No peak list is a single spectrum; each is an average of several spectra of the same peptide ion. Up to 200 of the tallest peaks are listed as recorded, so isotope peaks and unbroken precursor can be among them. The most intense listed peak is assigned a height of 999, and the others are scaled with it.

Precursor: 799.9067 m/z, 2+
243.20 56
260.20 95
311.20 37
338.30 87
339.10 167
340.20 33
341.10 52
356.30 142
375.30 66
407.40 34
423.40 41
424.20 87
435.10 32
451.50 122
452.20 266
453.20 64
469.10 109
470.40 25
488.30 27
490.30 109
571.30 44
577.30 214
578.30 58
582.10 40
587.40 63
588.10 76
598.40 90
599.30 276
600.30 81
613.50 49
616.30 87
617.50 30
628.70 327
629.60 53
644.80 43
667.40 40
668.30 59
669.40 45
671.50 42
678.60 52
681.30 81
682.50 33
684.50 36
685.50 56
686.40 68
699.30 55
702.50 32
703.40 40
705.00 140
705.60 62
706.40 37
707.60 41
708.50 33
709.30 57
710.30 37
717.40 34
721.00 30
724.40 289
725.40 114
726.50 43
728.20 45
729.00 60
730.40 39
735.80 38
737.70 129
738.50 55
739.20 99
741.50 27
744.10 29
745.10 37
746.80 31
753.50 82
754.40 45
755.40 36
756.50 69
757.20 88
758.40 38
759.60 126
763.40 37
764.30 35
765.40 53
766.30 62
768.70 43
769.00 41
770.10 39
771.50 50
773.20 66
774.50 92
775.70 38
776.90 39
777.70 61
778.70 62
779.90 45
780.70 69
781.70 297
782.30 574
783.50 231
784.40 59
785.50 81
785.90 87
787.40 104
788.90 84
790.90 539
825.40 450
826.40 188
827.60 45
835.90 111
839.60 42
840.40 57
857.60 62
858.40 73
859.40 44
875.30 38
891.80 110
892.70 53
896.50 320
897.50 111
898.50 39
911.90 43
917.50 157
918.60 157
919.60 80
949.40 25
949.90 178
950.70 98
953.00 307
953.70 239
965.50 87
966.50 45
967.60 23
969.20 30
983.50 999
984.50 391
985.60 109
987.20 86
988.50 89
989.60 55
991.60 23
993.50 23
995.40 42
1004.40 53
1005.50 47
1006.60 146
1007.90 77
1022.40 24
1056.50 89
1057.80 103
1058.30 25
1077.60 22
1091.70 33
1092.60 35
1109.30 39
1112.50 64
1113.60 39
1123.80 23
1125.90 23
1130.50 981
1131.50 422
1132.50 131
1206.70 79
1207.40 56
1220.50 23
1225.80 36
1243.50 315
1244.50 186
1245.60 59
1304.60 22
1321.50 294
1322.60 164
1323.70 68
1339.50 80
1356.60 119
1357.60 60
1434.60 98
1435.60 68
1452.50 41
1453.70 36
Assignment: QNLLFSATFSDDIK
Match confidence: firm
Next best: -
Molecular formula: C72H111N17O24
Share of listed intensity explained: 43%
Organism: Escherichia coli
Order not shown by the fragments: Q1-N2, I13-K14
Identified fragments: y2 = 260.20 | b3-NH3 = 339.10 | b3 = 356.30 | y3 = 375.30 | b4-NH3 = 452.20 | b4-NH3 13C = 453.20 | y4 = 490.30 | y5 = 577.30 | y5 13C = 578.30 | b5-H2O = 598.40 | b5-NH3 = 599.30 | b5-NH3 13C = 600.30 | b5 = 616.30 | b6-NH3 = 686.40 | b6 = 703.40 | y6 = 724.40 | y6 13C = 725.40 | b7-H2O = 756.50 | b7 = 774.50 | p-H2O 2+ = 790.90 | y7 = 825.40 | y7 13C = 826.40 | y8 = 896.50 | y8 13C = 897.50 | y9-H2O = 965.50 | y9 = 983.50 | y9 13C = 984.50 | b10-NH3 = 1092.60 | y10-H2O = 1112.50 | y10 = 1130.50 | y10 13C = 1131.50 | y11 = 1243.50 | y11 13C = 1244.50 | b12 = 1339.50 | y12 = 1356.60 | y12 13C = 1357.60

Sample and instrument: The sample was taken from Escherichia coli. MS/MS fragmentation: CID. Fragment masses are of low resolution, good to about 0.5 m/z.